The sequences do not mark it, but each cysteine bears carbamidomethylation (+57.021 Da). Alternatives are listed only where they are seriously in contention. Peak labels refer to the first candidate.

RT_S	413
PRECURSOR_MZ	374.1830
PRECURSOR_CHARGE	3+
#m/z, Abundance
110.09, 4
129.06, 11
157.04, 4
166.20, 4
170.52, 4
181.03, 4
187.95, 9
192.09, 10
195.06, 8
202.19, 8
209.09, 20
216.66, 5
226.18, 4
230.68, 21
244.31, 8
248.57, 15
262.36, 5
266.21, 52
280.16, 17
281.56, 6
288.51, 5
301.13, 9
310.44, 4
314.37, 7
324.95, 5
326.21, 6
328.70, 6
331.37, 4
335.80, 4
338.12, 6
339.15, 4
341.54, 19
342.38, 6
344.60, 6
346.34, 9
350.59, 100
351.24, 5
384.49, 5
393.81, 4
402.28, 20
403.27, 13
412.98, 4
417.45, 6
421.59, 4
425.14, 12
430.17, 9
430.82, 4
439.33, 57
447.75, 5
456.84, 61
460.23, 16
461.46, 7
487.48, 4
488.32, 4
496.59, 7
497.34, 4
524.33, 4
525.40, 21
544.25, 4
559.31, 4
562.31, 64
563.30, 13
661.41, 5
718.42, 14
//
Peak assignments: {"Imm-H": 110.09, "b2": 209.09, "y2-H2O": 226.18, "b5²⁺": 230.68, "y2": 244.31, "b3": 266.21, "b6²⁺": 280.16, "y3": 301.13, "y6²⁺": 331.37, "y10³⁺": 350.59, "y4": 402.28, "b9-H2O²⁺": 430.17, "b9²⁺": 439.33, "y9²⁺": 456.84, "b5": 460.23, "y10²⁺": 525.40, "b6": 559.31, "y5": 562.31, "y5 13C": 563.30, "y6": 661.41, "y7": 718.42}
Sequence: AHGHGVCTGPK
Reliability: secure, 99%
Alternatives: none
Formula: C46H73N17O14S
Share of listed intensity explained: 65%
Stretches of unproven order: P10-K11

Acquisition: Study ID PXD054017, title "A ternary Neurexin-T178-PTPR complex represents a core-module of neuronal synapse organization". Species listed for the study: Mus musculus and Rattus norvegicus. Experimental condition: material: brain membrane fraction; treatment: affinity purification with anti-NRX1-3; method: Orbitrap Elite, CID top10. Peptides were generated by digestion with trypsin. Fragmentation technique: CID. Fragments were measured at unit resolution, so match them within 0.5 m/z.